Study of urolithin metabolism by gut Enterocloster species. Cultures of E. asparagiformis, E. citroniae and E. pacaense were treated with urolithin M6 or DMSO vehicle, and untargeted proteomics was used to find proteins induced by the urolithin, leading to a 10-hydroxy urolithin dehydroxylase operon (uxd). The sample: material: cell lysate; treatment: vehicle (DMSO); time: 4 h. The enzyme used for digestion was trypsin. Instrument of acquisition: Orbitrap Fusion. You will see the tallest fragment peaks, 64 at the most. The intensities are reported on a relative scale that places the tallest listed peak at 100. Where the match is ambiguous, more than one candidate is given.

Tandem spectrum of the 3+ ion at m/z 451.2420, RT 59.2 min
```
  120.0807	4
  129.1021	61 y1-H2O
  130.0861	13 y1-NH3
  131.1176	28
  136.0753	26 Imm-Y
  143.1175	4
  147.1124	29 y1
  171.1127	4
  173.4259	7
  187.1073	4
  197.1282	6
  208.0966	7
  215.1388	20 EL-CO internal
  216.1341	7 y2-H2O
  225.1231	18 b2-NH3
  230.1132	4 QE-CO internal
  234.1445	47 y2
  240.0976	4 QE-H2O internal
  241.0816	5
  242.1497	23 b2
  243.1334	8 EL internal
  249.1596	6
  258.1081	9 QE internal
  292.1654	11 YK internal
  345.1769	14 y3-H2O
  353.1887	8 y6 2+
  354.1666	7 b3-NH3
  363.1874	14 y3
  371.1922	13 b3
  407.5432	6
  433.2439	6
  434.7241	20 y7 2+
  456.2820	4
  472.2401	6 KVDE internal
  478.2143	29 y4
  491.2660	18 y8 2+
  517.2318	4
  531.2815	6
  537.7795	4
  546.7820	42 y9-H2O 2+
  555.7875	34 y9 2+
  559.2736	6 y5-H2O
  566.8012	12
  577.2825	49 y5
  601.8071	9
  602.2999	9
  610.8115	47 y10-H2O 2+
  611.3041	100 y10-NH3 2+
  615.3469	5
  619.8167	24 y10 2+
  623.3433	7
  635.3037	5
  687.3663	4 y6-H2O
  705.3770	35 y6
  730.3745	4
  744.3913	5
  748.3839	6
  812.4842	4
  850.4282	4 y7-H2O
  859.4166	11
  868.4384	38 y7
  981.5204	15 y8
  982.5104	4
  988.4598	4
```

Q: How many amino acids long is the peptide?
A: 11 residues.

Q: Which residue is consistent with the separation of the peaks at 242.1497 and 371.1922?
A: Observed difference: 129.0425. Matching residue: glutamate (E). Residue mass: 129.0426.

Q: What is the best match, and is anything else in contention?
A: LQELYKVDESK
Confidence: near certain
Runners-up: none in contention

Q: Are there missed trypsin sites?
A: 1, C-terminal to K6.